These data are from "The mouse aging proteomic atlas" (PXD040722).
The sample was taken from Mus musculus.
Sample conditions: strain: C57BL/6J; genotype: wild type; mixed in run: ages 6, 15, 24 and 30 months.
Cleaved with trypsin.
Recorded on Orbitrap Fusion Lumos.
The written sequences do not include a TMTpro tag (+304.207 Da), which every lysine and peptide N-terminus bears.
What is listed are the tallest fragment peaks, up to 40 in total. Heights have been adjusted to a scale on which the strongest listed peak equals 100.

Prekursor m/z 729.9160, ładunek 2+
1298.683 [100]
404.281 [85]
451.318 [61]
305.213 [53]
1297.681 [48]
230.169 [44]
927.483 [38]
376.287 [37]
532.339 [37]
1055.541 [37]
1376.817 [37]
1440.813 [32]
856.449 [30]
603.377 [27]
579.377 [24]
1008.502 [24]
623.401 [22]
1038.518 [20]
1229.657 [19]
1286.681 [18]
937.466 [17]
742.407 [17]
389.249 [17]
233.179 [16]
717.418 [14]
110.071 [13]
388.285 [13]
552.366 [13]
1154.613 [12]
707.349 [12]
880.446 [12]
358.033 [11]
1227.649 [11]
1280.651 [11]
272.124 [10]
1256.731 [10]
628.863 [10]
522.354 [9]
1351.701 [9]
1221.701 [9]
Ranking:
* VQANM(diox)GAK - 0.90
Mods: dioxidation on M5; Molecular formula: C49[13C]14H109N13[15N]4O19S; Error: +1.2 ppm; Matched intensity: 52%; Bonds covered: 7 of 7; Protein: Methylmalonate-semialdehyde/malonate-semialdehyde dehydrogenase [acylating], mitochondrial (Aldh6a1, Q9EQ20); Protein positions: 280-287; Observed mass: 1457.817 Da; Order taken from the database: none
Ion assignments: 451.318 (y1); 522.354 (y2); 579.377 (y3); 742.407 (y4); 856.449 (y5); 927.483 (y6); 1055.541 (y7); 404.281 (b1); 532.339 (b2); 603.377 (b3); 717.418 (b4); 880.446 (b5); 937.466 (b6); 1008.502 (b7); 1038.518 (y7-NH3); 376.287 (a1); 305.213 (cleaved tag)